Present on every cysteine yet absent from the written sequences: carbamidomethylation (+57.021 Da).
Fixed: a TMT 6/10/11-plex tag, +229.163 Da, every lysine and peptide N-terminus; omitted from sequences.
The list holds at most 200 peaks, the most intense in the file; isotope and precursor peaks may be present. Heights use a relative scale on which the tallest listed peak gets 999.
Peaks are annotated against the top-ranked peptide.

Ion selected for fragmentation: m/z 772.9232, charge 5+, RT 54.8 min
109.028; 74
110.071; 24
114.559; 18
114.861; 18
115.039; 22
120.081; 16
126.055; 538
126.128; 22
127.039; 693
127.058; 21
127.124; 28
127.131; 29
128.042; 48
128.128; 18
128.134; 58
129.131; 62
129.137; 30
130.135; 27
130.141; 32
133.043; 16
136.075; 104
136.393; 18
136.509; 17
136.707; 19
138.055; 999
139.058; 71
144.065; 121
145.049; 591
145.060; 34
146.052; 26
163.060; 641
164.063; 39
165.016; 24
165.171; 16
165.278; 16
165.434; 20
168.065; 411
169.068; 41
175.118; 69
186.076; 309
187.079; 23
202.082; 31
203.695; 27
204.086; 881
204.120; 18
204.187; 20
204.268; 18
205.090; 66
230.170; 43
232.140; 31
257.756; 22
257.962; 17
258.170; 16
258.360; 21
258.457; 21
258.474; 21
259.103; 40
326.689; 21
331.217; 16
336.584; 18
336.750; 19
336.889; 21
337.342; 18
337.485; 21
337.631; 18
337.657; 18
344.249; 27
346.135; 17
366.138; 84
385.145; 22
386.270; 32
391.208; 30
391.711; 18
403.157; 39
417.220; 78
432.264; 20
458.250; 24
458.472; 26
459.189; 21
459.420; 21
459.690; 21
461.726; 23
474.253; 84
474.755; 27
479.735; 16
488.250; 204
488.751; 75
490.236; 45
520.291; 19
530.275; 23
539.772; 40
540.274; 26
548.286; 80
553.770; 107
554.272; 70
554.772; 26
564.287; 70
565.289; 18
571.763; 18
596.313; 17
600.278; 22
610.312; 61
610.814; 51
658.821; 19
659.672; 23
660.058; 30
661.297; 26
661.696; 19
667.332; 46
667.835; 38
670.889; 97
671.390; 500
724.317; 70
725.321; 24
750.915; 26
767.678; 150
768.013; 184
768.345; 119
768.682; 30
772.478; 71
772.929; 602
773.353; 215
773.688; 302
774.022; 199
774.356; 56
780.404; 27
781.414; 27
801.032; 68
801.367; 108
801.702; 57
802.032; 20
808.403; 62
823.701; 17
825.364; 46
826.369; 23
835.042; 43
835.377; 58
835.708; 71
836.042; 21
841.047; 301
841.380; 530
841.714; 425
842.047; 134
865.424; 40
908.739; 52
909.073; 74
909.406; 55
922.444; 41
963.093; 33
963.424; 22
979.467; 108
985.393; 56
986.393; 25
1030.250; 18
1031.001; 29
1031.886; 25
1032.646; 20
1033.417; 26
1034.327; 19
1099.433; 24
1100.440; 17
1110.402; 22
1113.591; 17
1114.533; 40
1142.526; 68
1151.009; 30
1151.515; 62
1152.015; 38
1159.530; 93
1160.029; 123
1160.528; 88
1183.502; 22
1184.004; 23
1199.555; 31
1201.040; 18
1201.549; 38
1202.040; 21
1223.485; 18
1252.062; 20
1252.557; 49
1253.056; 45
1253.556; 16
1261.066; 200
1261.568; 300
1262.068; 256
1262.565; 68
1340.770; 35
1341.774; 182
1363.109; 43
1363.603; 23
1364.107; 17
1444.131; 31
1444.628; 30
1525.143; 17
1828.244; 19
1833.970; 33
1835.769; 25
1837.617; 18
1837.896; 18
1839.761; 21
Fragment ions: 175.12 = y1, 232.14 = y2, 417.22 = y4, 564.29 = y5, 724.32 = y6, 825.36 = y7, 985.39 = y8, 1099.43 = y9, 386.27 = b1, 326.69 = b3^2, 781.41 = b4, 391.21 = b4^2, 488.25 = b6^2, 553.77 = b7^2, 610.31 = b8^2, 667.33 = b9^2, 658.82 = b9-NH3^2, 138.06 = ox HexNAc fragment, 144.07 = ox HexNAc fragment, 168.07 = ox HexNAc-2H2O, 186.08 = ox HexNAc-H2O, 204.09 = ox HexNAc, 366.14 = ox HexHexNAc, 841.05 = Y1^3, 908.74 = Y2^3, 1159.53 = Y0^2, 1261.07 = Y1^2, 110.07 = immonium H, 133.04 = immonium C(cam), 230.17 = cleaved tag, 126.13 = reporter, 127.12 = reporter, 127.13 = reporter, 128.13 = reporter, 128.13 = reporter, 129.13 = reporter, 129.14 = reporter, 130.14 = reporter, 130.14 = reporter, 139.06 = ox HexNAc fragment isotope, 169.07 = ox HexNAc-2H2O isotope, 187.08 = ox HexNAc-H2O isotope, 391.71 = b4^2 isotope, 488.75 = b6^2 isotope, 554.27 = b7^2 isotope, 554.77 = b7^2 2nd isotope, 565.29 = y5 isotope, 610.81 = b8^2 isotope, 667.84 = b9^2 isotope, 725.32 = y6 isotope, 826.37 = y7 isotope, 841.38 = Y1^3 isotope, 841.71 = Y1^3 2nd isotope, 842.05 = Y1^3 3rd isotope, 909.07 = Y2^3 isotope, 909.41 = Y2^3 2nd isotope, 986.39 = y8 isotope, 1100.44 = y9 isotope, 1160.03 = Y0^2 isotope, 1160.53 = Y0^2 2nd isotope, 1261.57 = Y1^2 isotope, 1262.07 = Y1^2 2nd isotope, 1262.57 = Y1^2 3rd isotope
Rank 1: RHEEGHMLN(HexNAc2Hex7)CTCFGQGR with an M+2 precursor, probability 90%
PTMs: an N-glycan of composition HexNAc2Hex7 on N9
Elemental formula: C149[13C]4H245N34[15N]O74S3
Monoisotopic mass: 3857.5751 Da
Source protein: Fibronectin (Fn1, P11276)
Taxon: Mus musculus
Order not fixed by the main ion series: H2-E3, G5-H6, G14-Q15

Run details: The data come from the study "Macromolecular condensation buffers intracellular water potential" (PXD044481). The sample comes from Mus musculus. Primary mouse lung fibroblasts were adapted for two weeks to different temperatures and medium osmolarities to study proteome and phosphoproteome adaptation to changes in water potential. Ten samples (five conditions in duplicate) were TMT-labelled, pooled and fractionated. Sample conditions: material: primary lung fibroblasts; tmt channels: control, hypoosmotic, hyperosmotic, low temperature, high temperature (duplicates) mixed in one run. Protein digestion was performed with trypsin. MS2 spectra: HCD, acquired on Q Exactive.